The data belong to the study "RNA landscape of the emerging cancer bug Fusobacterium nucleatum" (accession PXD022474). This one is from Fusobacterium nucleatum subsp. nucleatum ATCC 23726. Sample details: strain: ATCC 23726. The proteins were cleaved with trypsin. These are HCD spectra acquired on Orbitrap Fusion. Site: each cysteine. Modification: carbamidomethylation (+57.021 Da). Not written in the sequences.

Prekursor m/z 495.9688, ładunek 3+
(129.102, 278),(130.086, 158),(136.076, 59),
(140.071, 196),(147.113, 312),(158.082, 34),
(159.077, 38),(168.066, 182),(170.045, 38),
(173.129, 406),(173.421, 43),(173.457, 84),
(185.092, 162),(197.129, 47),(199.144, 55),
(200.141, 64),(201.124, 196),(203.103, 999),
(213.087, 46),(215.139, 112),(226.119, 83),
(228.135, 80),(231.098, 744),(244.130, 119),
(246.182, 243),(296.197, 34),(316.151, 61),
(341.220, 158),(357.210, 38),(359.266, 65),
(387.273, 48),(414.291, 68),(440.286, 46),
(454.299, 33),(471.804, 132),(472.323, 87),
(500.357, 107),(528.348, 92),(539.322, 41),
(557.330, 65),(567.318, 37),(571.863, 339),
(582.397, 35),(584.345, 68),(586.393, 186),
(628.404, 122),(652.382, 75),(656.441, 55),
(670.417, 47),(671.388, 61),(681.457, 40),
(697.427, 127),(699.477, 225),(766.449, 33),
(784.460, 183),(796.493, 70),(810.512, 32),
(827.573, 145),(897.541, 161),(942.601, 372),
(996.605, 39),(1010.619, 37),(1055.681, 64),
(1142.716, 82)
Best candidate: TEISIDKINLLVK (firm, 99%)
PTMs: none
Chemical formula: C67H120N16O21
Calculated mass: 1484.8814 Da
Precursor error: +2.1 ppm
Share of listed intensity explained: 68%
Cleavages seen: 10 of 12
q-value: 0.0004
Organism: Fusobacterium nucleatum
Neutral mass: 1484.885 Da
Stretches of unproven order: T1-E2, N9-L10
Fragment matches: y1 = 147.113, y2 = 246.182, y3 = 359.266, y5 = 586.393, y6 = 699.477, y7 = 827.573, y7 2+ = 414.291, y8 = 942.601, y8 2+ = 471.804, y9 = 1055.681, y9 2+ = 528.348, y10 = 1142.716, y10 2+ = 571.863, y11 2+ = 628.404, b2 = 231.098, y1-H2O = 129.102, y1-NH3 = 130.086, b2-H2O = 213.087, a2 = 203.103, internal IS-CO = 173.129, internal IN-CO = 200.141, internal IS = 201.124, internal IN = 228.135, internal DK = 244.130, internal SID = 316.151, internal INL = 341.220, internal NLLV = 440.286